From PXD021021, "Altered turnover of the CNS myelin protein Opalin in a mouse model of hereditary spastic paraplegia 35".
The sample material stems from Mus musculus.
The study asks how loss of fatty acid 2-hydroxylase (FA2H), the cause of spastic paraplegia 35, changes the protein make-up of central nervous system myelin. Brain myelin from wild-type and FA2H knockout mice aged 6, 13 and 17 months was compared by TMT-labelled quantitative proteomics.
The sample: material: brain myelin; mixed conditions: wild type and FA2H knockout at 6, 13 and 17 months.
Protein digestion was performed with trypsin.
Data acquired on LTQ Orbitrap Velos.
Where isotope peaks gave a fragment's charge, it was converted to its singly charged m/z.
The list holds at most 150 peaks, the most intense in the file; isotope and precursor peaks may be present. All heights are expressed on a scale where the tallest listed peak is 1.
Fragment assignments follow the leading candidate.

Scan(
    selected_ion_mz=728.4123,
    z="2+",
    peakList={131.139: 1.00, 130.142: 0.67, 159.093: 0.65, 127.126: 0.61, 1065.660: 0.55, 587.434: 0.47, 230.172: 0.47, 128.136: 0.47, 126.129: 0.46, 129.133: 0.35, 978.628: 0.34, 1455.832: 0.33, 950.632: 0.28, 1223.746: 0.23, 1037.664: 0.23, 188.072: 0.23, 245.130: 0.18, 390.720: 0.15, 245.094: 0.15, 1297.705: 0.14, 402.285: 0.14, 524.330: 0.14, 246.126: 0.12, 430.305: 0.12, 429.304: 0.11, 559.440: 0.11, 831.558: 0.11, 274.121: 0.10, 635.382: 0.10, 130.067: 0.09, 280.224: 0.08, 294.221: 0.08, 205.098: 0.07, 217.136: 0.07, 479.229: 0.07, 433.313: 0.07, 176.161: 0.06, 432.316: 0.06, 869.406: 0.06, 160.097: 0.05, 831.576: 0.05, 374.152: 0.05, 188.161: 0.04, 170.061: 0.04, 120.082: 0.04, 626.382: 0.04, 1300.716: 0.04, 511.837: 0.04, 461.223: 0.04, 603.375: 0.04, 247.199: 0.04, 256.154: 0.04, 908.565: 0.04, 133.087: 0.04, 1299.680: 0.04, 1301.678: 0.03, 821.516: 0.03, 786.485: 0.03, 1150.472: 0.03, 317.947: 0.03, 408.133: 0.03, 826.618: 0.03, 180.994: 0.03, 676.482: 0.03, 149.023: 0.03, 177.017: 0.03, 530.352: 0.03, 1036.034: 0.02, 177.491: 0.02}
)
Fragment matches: Imm-F 120.082 | tag reporter 126.129 | tag reporter 127.126 | tag reporter 128.136 | tag reporter 129.133 | tag reporter 130.142 | tag reporter 131.139 | Imm-W 159.093 | Imm-W 13C 160.097 | y1 205.098 | tag ion 230.172 | b5-H2O^2+ 524.330 | a1 559.440 | b1 587.434 | b3 831.558 | y6 869.406 | a4 950.632 | b4 978.628 | a5 1037.664 | b5 1065.660 | precursor 1455.832
Best match: [+229.1629]-K[+229.1629]PFFSWW (good, 95%)
Molecular formula: C70[13C]8H104N12[15N]2O13
Calculated monoisotopic mass: 1454.8116 Da
Precursor mass error: -1.1 ppm
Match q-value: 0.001
Species: Mus musculus
Measured neutral mass: 1454.810 Da
Order not shown by the fragments: P2-F3